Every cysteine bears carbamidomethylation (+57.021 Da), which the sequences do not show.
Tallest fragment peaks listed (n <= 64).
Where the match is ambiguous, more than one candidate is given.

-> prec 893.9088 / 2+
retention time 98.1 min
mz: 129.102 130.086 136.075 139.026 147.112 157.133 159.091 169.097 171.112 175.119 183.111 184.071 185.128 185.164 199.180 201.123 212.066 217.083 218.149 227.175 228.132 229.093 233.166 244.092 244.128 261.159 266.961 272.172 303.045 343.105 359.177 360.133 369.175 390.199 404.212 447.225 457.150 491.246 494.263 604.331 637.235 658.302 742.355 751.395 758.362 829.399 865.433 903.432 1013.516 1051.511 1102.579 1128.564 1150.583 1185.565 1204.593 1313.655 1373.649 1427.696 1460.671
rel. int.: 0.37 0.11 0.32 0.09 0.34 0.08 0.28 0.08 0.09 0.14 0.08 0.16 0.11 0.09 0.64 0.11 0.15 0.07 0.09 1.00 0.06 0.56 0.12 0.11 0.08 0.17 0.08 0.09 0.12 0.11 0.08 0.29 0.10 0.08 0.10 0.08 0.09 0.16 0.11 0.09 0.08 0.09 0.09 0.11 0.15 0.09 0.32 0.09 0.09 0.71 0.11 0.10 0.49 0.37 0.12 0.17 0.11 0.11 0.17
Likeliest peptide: NNMNYVWNFLSDAAK
Chance of being right: 90%
Close rivals: none in contention
Error: -6.4 ppm; Bonds covered: 12 of 14; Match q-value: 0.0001; Measured neutral mass: 1785.803 Da; Stretches of unproven order: D12-A13
Matched peaks:
129.102	y1-H2O
130.086	y1-NH3
136.075	immonium Y
147.112	y1
159.091	immonium W
201.123	y2-NH3
212.066	b2-NH3
218.149	y2
229.093	b2
233.166	internal-FL-CO
261.159	internal-FL
343.105	b3-NH3
360.133	b3
404.212	y4
457.150	b4-NH3
491.246	y5
604.331	y6
637.235	b5
751.395	y7
865.433	y8
1051.511	y9
1150.583	y10
1313.655	y11
1427.696	y12

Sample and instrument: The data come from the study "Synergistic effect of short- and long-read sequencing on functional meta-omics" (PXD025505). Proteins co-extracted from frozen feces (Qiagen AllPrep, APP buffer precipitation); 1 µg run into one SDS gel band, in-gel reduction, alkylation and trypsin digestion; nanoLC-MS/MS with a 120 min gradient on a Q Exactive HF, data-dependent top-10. Sample conditions: organism: human gut metagenome; material: feces; clinical group: healthy; extract: protein fraction from sequential DNA/RNA/protein extraction, in-gel tryptic digest. Enzyme: trypsin. The peptides were measured on Q Exactive HF.